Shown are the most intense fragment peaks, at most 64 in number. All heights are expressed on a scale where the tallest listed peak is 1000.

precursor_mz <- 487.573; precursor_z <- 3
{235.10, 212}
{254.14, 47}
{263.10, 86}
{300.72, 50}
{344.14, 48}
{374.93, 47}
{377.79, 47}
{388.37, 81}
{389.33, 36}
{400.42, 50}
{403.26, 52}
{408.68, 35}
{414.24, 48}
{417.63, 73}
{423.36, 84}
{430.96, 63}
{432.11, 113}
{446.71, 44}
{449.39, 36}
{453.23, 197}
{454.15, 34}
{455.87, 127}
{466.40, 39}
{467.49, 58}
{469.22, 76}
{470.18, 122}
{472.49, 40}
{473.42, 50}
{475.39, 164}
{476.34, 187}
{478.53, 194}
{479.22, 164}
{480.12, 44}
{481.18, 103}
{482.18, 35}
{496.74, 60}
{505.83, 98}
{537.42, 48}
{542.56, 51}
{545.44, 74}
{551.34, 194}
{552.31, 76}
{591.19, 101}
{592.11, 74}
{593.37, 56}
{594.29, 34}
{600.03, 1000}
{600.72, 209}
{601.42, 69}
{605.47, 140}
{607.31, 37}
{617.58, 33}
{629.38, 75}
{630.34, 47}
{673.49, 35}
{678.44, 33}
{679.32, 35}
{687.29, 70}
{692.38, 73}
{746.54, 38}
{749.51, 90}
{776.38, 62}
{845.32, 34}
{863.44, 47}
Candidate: DFDKEFQYLQK (0.99)
Backbone bonds with an ion: 6 of 10
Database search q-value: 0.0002
Protein match: Uncharacterized protein (KP509_38G046400, A0A8T2Q3I6)
Residues: 572-582
Observed mass: 1459.697 Da
Order not shown by the fragments: D3-K4, E5-F6, L9-K11
Assigned peaks:
y3: 388.37
y4: 551.34
y5: 679.32
y7^2: 478.53
y9^2: 600.03
y10^2: 673.49
b2: 263.10
b7^2: 455.87
a2: 235.10
y4 13C: 552.31

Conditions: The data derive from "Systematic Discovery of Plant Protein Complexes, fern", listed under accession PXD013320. Taxon: Ceratopteris richardii. Sample conditions: run type: fraction series; material: frond extract; extract: native extract, size exclusion chromatography. Proteins were proteolysed with trypsin. Analysis was carried out on Orbitrap Fusion. Fragment tolerance: 0.5 m/z.